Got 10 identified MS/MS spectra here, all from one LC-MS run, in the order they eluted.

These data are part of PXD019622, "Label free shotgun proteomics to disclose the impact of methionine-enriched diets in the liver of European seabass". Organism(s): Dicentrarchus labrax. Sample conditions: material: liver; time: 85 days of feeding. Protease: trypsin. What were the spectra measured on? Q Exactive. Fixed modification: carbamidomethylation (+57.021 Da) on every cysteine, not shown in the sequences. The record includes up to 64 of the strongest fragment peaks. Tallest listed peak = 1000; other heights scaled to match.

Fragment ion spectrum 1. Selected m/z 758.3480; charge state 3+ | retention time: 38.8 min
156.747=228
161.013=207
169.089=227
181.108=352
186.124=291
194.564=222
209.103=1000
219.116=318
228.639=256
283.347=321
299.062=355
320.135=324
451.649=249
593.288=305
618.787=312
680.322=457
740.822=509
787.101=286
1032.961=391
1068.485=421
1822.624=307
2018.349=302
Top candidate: HAEQERDELQDEISNSTSGK (good)
PTMs: none; Elemental formula: C90H145N29O40; Calculated monoisotopic mass: 2272.0204 Da; Protein match: Myosin-10 (LOC127356306, A0A8C4I0B1); Position in protein: 1736-1755; Precursor neutral mass: 2272.022 Da; Residues the ladder does not order: E3-Q10, D11-E12, N15-K20
Identified fragments: 593.288 is y6 | 680.322 is y7 | 1032.961 is y18++ | 1068.485 is y19++ | 209.103 is b2 | 618.787 is b10++ | 740.822 is b12++ | 186.124 is y2-H2O | 320.135 is b3-H2O | 181.108 is a2

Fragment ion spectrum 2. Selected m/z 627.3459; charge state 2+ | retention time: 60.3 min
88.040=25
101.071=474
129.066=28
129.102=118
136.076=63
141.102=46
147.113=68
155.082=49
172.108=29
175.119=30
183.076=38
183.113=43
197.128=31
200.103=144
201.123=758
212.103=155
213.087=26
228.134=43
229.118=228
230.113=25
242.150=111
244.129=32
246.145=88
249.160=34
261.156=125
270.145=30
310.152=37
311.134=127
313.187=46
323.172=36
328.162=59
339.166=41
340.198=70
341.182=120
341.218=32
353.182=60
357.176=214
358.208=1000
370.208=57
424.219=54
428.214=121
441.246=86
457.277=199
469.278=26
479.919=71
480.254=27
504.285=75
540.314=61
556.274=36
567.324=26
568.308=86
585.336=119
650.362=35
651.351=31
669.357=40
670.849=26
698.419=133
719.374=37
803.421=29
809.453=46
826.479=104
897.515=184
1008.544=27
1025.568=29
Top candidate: DLQAQIQVPNK (firm)
PTMs: none; Elemental formula: C54H92N16O18; Calculated monoisotopic mass: 1252.6776 Da; Protein match: Transketolase (tktb, A0A8C4HB22); Position in protein: 276-286; Precursor neutral mass: 1252.677 Da; Residues the ladder does not order: D1-L2
Identified fragments: 147.113 is y1 | 261.156 is y2 | 358.208 is y3 | 457.277 is y4 | 585.336 is y5 | 698.419 is y6 | 826.479 is y7 | 897.515 is y8 | 1025.568 is y9 | 229.118 is b2 | 357.176 is b3 | 428.214 is b4 | 556.274 is b5 | 669.357 is b6 | 129.102 is y1-H2O | 244.129 is y2-NH3 | 340.198 is y3-H2O | 341.182 is y3-NH3 | 568.308 is y5-NH3 | 809.453 is y7-NH3 | 1008.544 is y9-NH3 | 339.166 is b3-H2O | 651.351 is b6-H2O | 88.040 is a1 | 201.123 is a2 | 172.108 is internal QA-CO | 197.128 is internal VP | 200.103 is internal QA | 212.103 is internal PN | 228.134 is internal QV | 242.150 is internal LQ | 313.187 is internal LQA | 328.162 is internal QAQ | 341.218 is internal IQV | 370.208 is internal QIQ | 441.246 is internal LQAQ | 469.278 is internal QIQV | 101.071 is imm(Q)

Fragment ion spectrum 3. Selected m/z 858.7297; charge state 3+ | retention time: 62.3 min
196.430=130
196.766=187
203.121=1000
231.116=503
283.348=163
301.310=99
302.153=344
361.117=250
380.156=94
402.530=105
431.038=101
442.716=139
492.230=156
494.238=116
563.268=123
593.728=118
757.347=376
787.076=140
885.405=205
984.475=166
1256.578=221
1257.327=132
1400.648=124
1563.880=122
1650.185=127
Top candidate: MVAAATNNLCEAANSAVQGHASEEK at M+1 (good)
PTMs: only the fixed ones; Elemental formula: C103H169N33O40S2; Calculated monoisotopic mass: 2572.1646 Da; Precursor neutral mass: 2573.167 Da (M+1 peak); Residues the ladder does not order: M1-V2, A4-A13, N14-A16, G19-H20, S22-K25
Identified fragments: 492.230 is y4 | 563.268 is y5 | 757.347 is y7 | 885.405 is y8 | 984.475 is y9 | 1256.578 is y12 | 231.116 is b2 | 302.153 is b3 | 203.121 is a2 | 361.117 is internal CEA

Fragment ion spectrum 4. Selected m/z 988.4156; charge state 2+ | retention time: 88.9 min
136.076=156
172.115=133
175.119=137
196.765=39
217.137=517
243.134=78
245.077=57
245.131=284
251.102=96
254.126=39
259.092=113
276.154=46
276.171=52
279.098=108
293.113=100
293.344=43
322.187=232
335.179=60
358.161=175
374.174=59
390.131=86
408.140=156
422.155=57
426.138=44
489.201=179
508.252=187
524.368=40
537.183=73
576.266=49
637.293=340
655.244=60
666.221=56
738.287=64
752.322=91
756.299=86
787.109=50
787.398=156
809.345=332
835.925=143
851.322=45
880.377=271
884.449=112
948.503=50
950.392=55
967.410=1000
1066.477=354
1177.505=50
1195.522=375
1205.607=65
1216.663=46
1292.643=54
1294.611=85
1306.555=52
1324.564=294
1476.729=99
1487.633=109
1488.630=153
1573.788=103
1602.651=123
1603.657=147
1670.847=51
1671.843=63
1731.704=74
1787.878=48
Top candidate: MLEDYEEVSAGDEGEFR (firm)
PTMs: none; Elemental formula: C83H122N20O34S; Calculated monoisotopic mass: 1974.8153 Da; Protein match: Cullin-9 (LOC127361208, A0A8P4KH06); Position in protein: 510-526; Precursor neutral mass: 1974.817 Da; Residues the ladder does not order: M1-L2, G14-E15
Identified fragments: 175.119 is y1 | 322.187 is y2 | 508.252 is y4 | 637.293 is y5 | 752.322 is y6 | 809.345 is y7 | 880.377 is y8 | 967.410 is y9 | 1066.477 is y10 | 1195.522 is y11 | 1324.564 is y12 | 1487.633 is y13 | 1602.651 is y14 | 1731.704 is y15 | 245.131 is b2 | 374.174 is b3 | 489.201 is b4 | 950.392 is y9-NH3 | 1177.505 is y11-H2O | 1306.555 is y12-H2O | 217.137 is a2 | 243.134 is internal LE | 245.077 is internal ED | 251.102 is internal DY-CO | 259.092 is internal EE | 279.098 is internal DY | 293.113 is internal YE | 358.161 is internal LED | 390.131 is internal EDY-H2O | 408.140 is internal EDY | 422.155 is internal YEE | 537.183 is internal EDYE | 136.076 is imm(Y) | 1488.630 is y13 M+1 | 1603.657 is y14 M+1

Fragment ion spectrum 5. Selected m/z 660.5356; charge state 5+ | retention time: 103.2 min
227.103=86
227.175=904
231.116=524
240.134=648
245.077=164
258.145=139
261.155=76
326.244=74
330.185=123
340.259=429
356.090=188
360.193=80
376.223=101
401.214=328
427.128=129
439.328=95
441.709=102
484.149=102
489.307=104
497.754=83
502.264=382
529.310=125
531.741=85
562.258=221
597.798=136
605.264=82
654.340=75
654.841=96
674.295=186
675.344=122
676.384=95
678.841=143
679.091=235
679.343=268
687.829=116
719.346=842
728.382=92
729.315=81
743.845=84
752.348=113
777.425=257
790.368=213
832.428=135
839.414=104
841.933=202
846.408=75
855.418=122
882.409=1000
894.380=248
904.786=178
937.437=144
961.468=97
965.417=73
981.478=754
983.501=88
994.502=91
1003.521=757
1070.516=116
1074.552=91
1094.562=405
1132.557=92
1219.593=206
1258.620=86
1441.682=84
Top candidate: GTVVMVPVYTLHRDPDLWSEPETFKPER (good)
PTMs: none; Elemental formula: C150H228N38O44S; Calculated monoisotopic mass: 3297.6492 Da; Protein match: unspecific monooxygenase (LOC127377913, A0A8C4GY36); Position in protein: 403-430; Precursor neutral mass: 3297.642 Da; Residues the ladder does not order: G1-V3, V4-V6, P7-V8, Y9-W18, P21-E22, P26-R28
Identified fragments: 401.214 is y3 | 529.310 is y4 | 676.384 is y5 | 777.425 is y6 | 1003.521 is y8 | 502.264 is y8++ | 1132.557 is y9 | 1219.593 is y10 | 1258.620 is y20++ | 839.414 is y20+++ | 904.786 is y22+++ | 258.145 is b3 | 240.134 is b3-H2O | 330.185 is internal VVM | 360.193 is internal PVY

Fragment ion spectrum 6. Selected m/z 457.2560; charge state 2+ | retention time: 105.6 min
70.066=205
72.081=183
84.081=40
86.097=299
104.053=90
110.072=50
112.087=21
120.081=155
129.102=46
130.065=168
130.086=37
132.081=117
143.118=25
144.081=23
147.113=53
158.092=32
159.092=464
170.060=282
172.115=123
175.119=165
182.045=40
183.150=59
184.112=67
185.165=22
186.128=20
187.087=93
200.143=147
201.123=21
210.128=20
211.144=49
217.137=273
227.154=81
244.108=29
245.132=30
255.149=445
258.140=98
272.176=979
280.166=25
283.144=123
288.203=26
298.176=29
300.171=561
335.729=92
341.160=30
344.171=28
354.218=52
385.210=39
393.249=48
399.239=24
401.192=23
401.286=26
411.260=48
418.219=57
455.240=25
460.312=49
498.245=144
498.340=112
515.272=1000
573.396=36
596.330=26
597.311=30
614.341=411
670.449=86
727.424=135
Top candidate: WLVPGWR (firm)
PTMs: none; Elemental formula: C46H64N12O8; Calculated monoisotopic mass: 912.4970 Da; Protein match: Tyrosine aminotransferase (tat, A0A8P4GPP5); Position in protein: 340-346; Precursor neutral mass: 912.497 Da; Residues the ladder does not order: G5-W6
Identified fragments: 175.119 is y1 | 418.219 is y3 | 515.272 is y4 | 258.140 is y4++ | 614.341 is y5 | 727.424 is y6 | 300.171 is b2 | 399.239 is b3 | 158.092 is y1-NH3 | 344.171 is y2-NH3 | 401.192 is y3-NH3 | 498.245 is y4-NH3 | 597.311 is y5-NH3 | 272.176 is a2 | 244.108 is internal GW | 341.160 is internal PGW | 70.066 is imm(P) | 72.081 is imm(V) | 86.097 is imm(L/I) | 112.087 is imm(R-NH3) | 159.092 is imm(W)

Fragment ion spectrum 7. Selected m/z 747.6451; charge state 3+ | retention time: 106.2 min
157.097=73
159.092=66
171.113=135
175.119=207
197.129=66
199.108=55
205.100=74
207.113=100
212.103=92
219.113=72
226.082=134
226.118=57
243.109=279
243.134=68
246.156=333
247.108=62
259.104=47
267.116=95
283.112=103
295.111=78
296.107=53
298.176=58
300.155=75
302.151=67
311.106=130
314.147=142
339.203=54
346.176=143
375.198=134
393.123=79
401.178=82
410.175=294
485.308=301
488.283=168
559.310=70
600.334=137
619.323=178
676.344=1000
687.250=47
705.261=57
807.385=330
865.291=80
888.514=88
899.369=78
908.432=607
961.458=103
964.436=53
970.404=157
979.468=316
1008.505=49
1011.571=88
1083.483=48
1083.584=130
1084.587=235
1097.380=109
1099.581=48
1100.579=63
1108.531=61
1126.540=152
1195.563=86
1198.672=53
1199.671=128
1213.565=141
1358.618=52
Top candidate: NQASCGSCYSFATMGMLEAR (firm)
PTMs: only the fixed ones; Elemental formula: C90H141N27O32S4; Calculated monoisotopic mass: 2239.9119 Da; Protein match: Dipeptidyl peptidase 1 (A0A8C4NQH2); Position in protein: 236-255; Precursor neutral mass: 2239.913 Da; Residues the ladder does not order: N1-Q2, C5-S7
Identified fragments: 175.119 is y1 | 246.156 is y2 | 375.198 is y3 | 488.283 is y4 | 619.323 is y5 | 676.344 is y6 | 807.385 is y7 | 908.432 is y8 | 979.468 is y9 | 1126.540 is y10 | 1213.565 is y11 | 243.109 is b2 | 314.147 is b3 | 401.178 is b4 | 705.261 is b7 | 865.291 is b8 | 961.458 is y9-H2O | 1108.531 is y10-H2O | 1195.563 is y11-H2O | 1358.618 is y12-H2O | 226.082 is b2-NH3 | 687.250 is b7-H2O | 1097.380 is b10-H2O | 219.113 is internal FA | 243.134 is internal LE | 302.151 is internal GML

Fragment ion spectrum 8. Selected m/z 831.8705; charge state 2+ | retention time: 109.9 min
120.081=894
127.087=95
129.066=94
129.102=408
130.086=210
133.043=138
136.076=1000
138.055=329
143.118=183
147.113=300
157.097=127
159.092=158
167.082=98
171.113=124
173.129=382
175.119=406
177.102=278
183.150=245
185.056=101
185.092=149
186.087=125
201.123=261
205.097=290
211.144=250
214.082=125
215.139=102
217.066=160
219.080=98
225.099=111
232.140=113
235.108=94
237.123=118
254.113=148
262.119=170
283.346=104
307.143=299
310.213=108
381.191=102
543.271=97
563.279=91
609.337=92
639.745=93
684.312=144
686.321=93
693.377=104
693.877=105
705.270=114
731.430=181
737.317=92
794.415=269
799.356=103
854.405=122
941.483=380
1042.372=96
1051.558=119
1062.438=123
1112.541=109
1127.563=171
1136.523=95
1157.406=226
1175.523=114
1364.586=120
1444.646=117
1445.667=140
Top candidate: AM(+15.99)DSDWFGQTYLGR (good)
PTMs: oxidation on M2; Elemental formula: C73H103N19O24S; Calculated monoisotopic mass: 1661.7144 Da; Protein match: Trifunctional enzyme subunit beta, mitochondrial (hadhb, A0A8C4DLP6); Position in protein: 395-408; Precursor neutral mass: 1661.726 Da; Residues the ladder does not order: A1-M2, D3-D5, G8-Q9, T10-L12
Identified fragments: 175.119 is y1 | 232.140 is y2 | 609.337 is y5 | 794.415 is y7 | 941.483 is y8 | 1127.563 is y9 | 1444.646 is y12 | 219.080 is b2 | 120.081 is imm(F) | 136.076 is imm(Y) | 159.092 is imm(W)

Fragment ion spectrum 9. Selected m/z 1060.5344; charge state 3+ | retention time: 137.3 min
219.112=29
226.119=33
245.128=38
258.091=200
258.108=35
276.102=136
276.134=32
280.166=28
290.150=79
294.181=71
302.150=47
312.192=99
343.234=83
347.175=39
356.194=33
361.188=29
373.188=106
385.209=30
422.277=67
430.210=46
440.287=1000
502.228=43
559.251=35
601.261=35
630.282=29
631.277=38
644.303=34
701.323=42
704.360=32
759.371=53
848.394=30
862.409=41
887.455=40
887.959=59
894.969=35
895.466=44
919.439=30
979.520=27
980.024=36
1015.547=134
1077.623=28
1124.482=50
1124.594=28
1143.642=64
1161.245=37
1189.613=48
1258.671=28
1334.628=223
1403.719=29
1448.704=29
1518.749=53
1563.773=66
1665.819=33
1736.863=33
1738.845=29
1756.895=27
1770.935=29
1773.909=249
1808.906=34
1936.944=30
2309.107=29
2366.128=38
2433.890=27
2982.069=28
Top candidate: GSMVGPFQEAAFALPISSMDKPVYTDPPVK (good)
PTMs: none; Elemental formula: C145H223N33O43S2; Calculated monoisotopic mass: 3178.5719 Da; Protein match: Peptidyl-prolyl cis-trans isomerase (pin4, A0A8C4NTX6); Position in protein: 84-113; Precursor neutral mass: 3178.581 Da; Residues the ladder does not order: G1-M3, V4-F12, A13-L14, P15-I16, S17-M19, P22-D26, P28-K30
Identified fragments: 343.234 is y3 | 440.287 is y4 | 1015.547 is y9 | 1143.642 is y10 | 1258.671 is y11 | 1563.773 is y14 | 1773.909 is y16 | 887.455 is y16++ | 979.520 is y18++ | 276.102 is b3 | 422.277 is y4-H2O | 1756.895 is y16-NH3 | 258.091 is b3-H2O | 219.112 is internal AF | 245.128 is internal PF | 258.108 is internal QE | 276.134 is internal FQ | 290.150 is internal AAF | 294.181 is internal PPV | 302.150 is internal GPF | 361.188 is internal AAFA | 373.188 is internal PFQ | 385.209 is internal PISS | 430.210 is internal GPFQ | 502.228 is internal PFQE | 631.277 is internal PISSMD | 644.303 is internal PFQEAA | 887.959 is y16++ M+1 | 980.024 is y18++ M+1

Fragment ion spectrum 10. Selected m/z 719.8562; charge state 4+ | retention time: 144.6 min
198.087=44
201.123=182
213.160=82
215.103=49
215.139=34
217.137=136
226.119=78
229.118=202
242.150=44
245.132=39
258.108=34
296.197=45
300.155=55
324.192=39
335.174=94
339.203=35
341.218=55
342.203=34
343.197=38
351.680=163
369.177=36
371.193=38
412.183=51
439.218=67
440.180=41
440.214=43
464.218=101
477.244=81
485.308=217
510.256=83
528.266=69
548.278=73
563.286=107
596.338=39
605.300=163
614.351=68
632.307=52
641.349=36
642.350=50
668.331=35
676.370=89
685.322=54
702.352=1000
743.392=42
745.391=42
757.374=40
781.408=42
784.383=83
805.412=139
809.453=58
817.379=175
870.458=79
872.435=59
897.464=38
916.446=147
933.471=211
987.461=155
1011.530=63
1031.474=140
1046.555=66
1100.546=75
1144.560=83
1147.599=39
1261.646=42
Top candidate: EVIDAISAAISGTSGCSLLDVDPGASTNR (good)
PTMs: only the fixed ones; Elemental formula: C118H198N34O47S; Calculated monoisotopic mass: 2875.3869 Da; Protein match: Formimidoyltransferase-cyclodeaminase (ftcd, A0A8C4H032); Position in protein: 24-52; Precursor neutral mass: 2875.396 Da; Residues the ladder does not order: E1-V2, D4-A5, S7-A9, I10-L18, S26-R29
Identified fragments: 477.244 is y4 | 548.278 is y5 | 605.300 is y6 | 702.352 is y7 | 351.680 is y7++ | 817.379 is y8 | 916.446 is y9 | 1031.474 is y10 | 1144.560 is y11 | 229.118 is b2 | 342.203 is b3 | 528.266 is b5 | 641.349 is b6 | 870.458 is b9 | 685.322 is y7-NH3 | 324.192 is b3-H2O | 439.218 is b4-H2O | 510.256 is b5-H2O | 781.408 is b8-H2O | 201.123 is a2 | 213.160 is internal VI | 215.103 is internal DV | 226.119 is internal PGA | 300.155 is internal IDA | 343.197 is internal AISA | 369.177 is internal VDPG